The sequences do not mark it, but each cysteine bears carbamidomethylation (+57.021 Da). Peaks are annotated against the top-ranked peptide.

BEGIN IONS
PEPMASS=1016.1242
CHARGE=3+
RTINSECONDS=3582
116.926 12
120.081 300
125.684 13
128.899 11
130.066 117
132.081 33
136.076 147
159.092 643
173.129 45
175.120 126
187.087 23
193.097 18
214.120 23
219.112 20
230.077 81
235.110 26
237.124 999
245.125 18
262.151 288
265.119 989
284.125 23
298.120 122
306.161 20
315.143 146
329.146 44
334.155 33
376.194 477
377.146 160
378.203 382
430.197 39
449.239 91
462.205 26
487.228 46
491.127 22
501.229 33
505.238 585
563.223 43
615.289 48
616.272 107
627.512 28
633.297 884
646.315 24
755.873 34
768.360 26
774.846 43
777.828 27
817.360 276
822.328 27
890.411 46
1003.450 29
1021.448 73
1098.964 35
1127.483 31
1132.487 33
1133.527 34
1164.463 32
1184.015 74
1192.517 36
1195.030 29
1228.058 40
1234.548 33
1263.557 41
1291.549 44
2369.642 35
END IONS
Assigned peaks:
| m/z | ion |
|---|---|
| 120.081 | imm(F) |
| 136.076 | imm(Y) |
| 159.092 | imm(W) |
| 175.120 | y1+ |
| 214.120 | int VN |
| 230.077 | int ND |
| 245.125 | y2-NH3+ |
| 262.151 | y2+ |
| 306.161 | int FW-CO |
| 315.143 | int WQ |
| 329.146 | int VND |
| 334.155 | int FW |
| 376.194 | y3+ |
| 377.146 | int NDF |
| 430.197 | int TVND |
| 487.228 | y4-H2O+ |
| 505.238 | y4+ |
| 563.223 | int NDFW |
| 615.289 | y5-H2O+ |
| 616.272 | y5-NH3+ |
| 633.297 | y5+ |
| 890.411 | y7+ |
| 1003.450 | y8-H2O+ |
| 1021.448 | y8+ |
| 1132.487 | y9-NH3+ |
| 1184.015 | y19-H2O++ |
Peptide candidates:
* (ac)-YIASQGCLEATVNDFWQMAWQENSR (confidence 0.90)
Molecular formula: C133H192N36O43S2 | Precursor error: +4.0 ppm | Explained intensity: 54% | Cleavages seen: 7 of 24 | Source protein: Tyrosine-protein phosphatase non-receptor type 6 (PTPN6, P29350) | Location: 321-345 | Order not fixed by the main ion series: Y1-Q17, A19-W20

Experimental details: Organism of origin: Homo sapiens. Fragmentation mode: HCD.